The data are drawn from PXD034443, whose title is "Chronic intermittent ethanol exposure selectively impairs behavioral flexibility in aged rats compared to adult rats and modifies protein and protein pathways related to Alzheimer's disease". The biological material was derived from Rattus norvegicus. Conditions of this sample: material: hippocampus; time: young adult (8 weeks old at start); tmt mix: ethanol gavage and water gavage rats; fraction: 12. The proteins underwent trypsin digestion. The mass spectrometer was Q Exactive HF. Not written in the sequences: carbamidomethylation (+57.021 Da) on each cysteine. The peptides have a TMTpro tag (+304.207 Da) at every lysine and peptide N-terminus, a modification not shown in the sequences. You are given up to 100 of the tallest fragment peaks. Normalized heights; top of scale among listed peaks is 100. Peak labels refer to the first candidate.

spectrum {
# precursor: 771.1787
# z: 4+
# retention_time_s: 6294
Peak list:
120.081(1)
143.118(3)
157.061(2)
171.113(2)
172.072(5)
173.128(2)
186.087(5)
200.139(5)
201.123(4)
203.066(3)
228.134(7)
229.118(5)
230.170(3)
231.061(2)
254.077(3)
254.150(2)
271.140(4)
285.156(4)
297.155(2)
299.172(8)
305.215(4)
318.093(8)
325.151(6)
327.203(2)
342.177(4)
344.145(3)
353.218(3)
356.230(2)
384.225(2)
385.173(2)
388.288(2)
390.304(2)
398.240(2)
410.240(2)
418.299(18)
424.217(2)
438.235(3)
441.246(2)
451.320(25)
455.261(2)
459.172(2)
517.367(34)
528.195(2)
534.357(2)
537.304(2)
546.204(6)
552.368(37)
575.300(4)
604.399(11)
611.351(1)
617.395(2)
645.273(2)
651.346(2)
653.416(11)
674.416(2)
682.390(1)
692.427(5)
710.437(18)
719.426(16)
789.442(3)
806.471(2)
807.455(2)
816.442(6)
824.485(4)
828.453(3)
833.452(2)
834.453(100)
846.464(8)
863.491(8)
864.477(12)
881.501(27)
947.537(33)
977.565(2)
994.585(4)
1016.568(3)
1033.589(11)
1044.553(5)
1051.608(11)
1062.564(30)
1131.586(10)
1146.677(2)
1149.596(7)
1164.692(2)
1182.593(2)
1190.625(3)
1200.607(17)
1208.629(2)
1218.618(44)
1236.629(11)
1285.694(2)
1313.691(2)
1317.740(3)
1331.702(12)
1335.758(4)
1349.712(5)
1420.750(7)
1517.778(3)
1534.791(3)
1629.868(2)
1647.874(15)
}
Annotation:
143.12  internal LG-CO
171.11  internal LG
172.07  internal GN
173.13  internal SL-CO
186.09  internal AN
200.14  internal NL-CO
201.12  internal SL
203.07  internal SD
228.13  internal NL
229.12  internal DL
231.06  internal DD
271.14  internal VGN
285.16  internal GNL
299.17  internal LAN
305.22  whole tag
318.09  internal SDD
327.20  internal NLV
342.18  internal GNLG
344.15  internal DDL
384.23  internal NLVG
390.30  a1
398.24  internal ANLV
418.30  b1
451.32  y1
459.17  internal DDLD
517.37  b2
534.36  y2-H2O
552.37  y2
604.40  b3
653.42  y3
692.43  y4-H2O
710.44  y4
719.43  b4
806.47  y5-H2O
807.46  y5-NH3
816.44  b5-H2O
824.49  y5
834.45  b5
863.49  y6-H2O
864.48  y6-NH3
881.50  y6
947.54  b6
977.57  y7-NH3
994.59  y7
1033.59  y8-H2O
1044.55  b7-H2O
1051.61  y8
1062.56  b7
1131.59  b8-H2O
1146.68  y9-H2O
1149.60  b8
1164.69  y9
1208.63  a9
1218.62  b9-H2O
1236.63  b9
1317.74  y11-H2O
1331.70  b10-H2O
1335.76  y11
1349.71  b10
1420.75  b11
1517.78  b12-NH3
1534.79  b12
1629.87  b13-H2O
1647.87  b13
Sequence: LVSDDLDSSLANLVGNLGIGNGTTK 99%
Mods: only the fixed ones
Chemical formula: C120[13C]14H227N31[15N]4O46
Mass error: +0.2 ppm
Bonds covered: 23 of 24
Protein: Phosphatidylinositol-binding clathrin assembly protein (Picalm, O55012)
Position in protein: 523-547
Protein's organism: Rattus norvegicus
Measured neutral mass: 3080.686 Da